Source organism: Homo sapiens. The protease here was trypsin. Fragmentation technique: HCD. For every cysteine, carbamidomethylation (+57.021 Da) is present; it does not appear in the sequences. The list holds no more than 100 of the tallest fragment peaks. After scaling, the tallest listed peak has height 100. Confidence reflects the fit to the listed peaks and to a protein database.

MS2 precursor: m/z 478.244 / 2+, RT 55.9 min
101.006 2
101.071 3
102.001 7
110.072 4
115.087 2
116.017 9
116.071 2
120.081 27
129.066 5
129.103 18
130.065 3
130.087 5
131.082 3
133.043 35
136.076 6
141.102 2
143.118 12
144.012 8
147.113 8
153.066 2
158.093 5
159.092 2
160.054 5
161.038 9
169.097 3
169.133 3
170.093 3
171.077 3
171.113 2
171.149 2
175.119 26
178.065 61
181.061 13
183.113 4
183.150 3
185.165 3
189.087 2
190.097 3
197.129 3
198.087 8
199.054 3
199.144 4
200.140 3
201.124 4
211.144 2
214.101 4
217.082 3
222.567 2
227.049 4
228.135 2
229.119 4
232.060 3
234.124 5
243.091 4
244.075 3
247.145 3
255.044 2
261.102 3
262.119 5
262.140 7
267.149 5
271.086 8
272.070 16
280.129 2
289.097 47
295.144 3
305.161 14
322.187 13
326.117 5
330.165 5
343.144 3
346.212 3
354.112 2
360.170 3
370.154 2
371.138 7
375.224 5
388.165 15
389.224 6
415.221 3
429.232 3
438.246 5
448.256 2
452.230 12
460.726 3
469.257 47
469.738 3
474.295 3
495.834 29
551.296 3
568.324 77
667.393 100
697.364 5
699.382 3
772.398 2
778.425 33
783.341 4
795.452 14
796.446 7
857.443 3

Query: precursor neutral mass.
954.473 Da [(m/z − 1.00728) × 2].

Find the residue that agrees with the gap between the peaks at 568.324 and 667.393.
Gap: 99.069 | Match: valine (V) | Residue mass: 99.068

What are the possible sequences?
CQVVFFR
Match confidence: confident, 99%
Not ruled out: none close

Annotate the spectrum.
Q immonium: 101.071
F immonium: 120.081
a1: 133.043
y1-NH3: 158.093
internal VV-CO: 171.149
y1: 175.119
internal VV: 199.144
internal QV-CO: 200.140
internal QV: 228.135
internal VF: 247.145
a2: 261.102
internal FF-CO: 267.149
b2-H2O: 271.086
b2-NH3: 272.070
b2: 289.097
internal FF: 295.144
y2-NH3: 305.161
y2: 322.187
internal VVF: 346.212
a3: 360.170
b3-H2O: 370.154
b3-NH3: 371.138
b3: 388.165
y3-NH3: 452.230
y3: 469.257
y4-NH3: 551.296
y4: 568.324
y5: 667.393
y6-NH3: 778.425
y6: 795.452